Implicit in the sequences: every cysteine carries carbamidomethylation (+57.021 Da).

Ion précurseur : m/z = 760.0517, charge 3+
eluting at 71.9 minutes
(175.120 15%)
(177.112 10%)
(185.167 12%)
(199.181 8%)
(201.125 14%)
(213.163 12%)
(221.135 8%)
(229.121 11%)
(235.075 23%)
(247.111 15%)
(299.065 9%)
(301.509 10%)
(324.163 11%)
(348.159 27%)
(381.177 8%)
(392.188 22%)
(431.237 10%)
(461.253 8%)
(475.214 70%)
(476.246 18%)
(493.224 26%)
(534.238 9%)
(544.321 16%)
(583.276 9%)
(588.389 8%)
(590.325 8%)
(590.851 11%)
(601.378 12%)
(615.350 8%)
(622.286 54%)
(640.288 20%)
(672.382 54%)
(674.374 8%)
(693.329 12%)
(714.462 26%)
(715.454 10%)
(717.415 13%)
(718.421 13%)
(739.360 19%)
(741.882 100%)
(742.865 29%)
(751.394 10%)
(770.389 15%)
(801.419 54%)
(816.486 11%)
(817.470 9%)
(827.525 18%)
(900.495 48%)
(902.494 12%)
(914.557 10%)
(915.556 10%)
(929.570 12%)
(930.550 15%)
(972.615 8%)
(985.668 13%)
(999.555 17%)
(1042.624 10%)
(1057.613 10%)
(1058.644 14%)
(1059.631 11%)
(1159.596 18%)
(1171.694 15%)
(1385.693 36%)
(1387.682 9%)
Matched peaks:
175.120	y1
201.125	a2
229.121	b2
381.177	internal GPPE
392.188	b3
431.237	y4
475.214	b4-H2O
493.224	b4
544.321	y5
615.350	y6
622.286	b5-H2O
640.288	b5
672.382	y7
739.360	b6
741.882	y14 2+
770.389	y15 2+
801.419	y8
900.495	y9
999.555	y10
1159.596	y11
1385.693	y13
Sequence: [+27.9949]-TVYTFVGPPECVVEGALNAAR - leaning, 75%
Measured neutral mass: 2277.133 Da

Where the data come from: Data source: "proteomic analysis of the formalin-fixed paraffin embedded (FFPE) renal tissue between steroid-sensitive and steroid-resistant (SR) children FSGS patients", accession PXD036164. Sample: Homo sapiens. Experimental condition: material: kidney biopsy, formalin-fixed paraffin-embedded; clinical group: focal segmental glomerulosclerosis (children). Cleavage enzyme: trypsin. The instrument in this experiment was Q Exactive HF; ions were fragmented by HCD.